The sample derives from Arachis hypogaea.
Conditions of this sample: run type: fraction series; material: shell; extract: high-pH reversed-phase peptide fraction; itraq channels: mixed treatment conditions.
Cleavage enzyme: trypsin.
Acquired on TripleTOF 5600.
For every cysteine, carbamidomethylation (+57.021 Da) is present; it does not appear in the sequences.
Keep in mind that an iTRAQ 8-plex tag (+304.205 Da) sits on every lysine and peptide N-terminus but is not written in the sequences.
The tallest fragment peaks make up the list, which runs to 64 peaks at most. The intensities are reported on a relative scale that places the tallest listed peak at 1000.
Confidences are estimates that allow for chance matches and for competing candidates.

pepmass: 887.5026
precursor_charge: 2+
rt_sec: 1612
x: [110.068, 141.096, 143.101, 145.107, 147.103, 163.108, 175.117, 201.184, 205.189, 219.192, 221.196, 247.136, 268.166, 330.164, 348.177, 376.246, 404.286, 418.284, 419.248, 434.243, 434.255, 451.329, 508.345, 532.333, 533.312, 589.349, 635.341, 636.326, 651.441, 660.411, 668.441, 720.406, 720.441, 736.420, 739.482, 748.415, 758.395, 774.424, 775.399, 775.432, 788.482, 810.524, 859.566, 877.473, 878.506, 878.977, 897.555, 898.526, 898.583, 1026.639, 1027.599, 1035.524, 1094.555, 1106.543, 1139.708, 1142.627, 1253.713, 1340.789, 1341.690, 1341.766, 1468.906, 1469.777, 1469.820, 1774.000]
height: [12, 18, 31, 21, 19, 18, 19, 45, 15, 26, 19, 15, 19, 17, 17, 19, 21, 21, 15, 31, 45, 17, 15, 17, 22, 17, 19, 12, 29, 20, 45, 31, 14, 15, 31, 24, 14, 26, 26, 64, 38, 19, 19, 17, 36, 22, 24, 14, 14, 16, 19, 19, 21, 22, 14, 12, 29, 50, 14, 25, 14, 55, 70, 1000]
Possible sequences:
1. ESNIESAAPGLILR, 0.99
Mods: only the fixed ones
Formula: C70[13C]7H132N21[15N]O25
Calculated monoisotopic mass: 1772.9939 Da
Precursor error: -1.8 ppm
Bond coverage: 9 of 13
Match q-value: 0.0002
Measured neutral mass: 1772.991 Da
Peak identities:
mz,ion
175.117,y1
434.255,b1
635.341,b3
668.441,y6
739.482,y7
748.415,b4
810.524,y8
877.473,b5
878.506,prec-H2O^2
878.977,prec-NH3^2
897.555,y9
1035.524,b7
1106.543,b8
1253.713,y12
1469.777,b12-NH3
1774.000,prec